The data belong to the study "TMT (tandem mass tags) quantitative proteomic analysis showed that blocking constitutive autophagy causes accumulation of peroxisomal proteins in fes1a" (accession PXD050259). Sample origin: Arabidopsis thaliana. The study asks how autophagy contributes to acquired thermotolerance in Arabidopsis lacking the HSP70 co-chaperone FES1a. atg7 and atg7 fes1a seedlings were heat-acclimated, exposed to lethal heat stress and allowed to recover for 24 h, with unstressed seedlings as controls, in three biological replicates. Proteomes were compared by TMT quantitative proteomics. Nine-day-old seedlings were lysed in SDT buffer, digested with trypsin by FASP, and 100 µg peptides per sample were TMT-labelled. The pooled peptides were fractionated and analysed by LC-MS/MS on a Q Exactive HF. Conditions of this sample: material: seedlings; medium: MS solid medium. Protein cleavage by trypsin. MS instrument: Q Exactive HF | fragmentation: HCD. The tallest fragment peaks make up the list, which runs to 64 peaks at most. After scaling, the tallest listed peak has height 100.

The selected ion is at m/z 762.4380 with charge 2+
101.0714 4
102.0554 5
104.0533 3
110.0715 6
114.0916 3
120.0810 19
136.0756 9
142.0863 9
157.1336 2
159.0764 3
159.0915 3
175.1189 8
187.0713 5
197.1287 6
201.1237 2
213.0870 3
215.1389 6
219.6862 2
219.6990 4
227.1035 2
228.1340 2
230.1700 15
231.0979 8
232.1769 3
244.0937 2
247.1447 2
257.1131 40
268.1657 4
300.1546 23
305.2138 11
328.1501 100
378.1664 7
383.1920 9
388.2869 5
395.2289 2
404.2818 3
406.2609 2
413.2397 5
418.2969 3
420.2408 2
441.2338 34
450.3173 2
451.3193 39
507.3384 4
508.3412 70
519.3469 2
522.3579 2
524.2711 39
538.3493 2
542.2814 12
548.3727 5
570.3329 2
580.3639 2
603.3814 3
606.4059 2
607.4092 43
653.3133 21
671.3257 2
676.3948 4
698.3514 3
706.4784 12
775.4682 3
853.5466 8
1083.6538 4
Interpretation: [Acetyl]-VDAITEFVVGK[TMTpro]
How sure: 0.99
Not ruled out: none
Mass error: +3.1 ppm; Measured neutral mass: 1522.861 Da; Stretches of unproven order: none
Fragment matches: 102.0554: imm. E | 114.0916: a1 | 120.0810: imm. F | 142.0863: b1 | 159.0764: int. DA-CO | 187.0713: int. DA | 197.1287: int. IT-H2O | 213.0870: int. TE-H2O | 215.1389: int. IT | 231.0979: int. TE | 247.1447: int. FV | 257.1131: b2 | 300.1546: a3 | 305.2138: cleaved tag | 328.1501: b3 | 378.1664: int. TEF | 413.2397: a4 | 441.2338: b4 | 451.3193: y1 | 508.3412: y2 | 524.2711: b5-H2O | 542.2814: b5 | 607.4092: y3 | 653.3133: b6-H2O | 671.3257: b6 | 706.4784: y4 | 853.5466: y5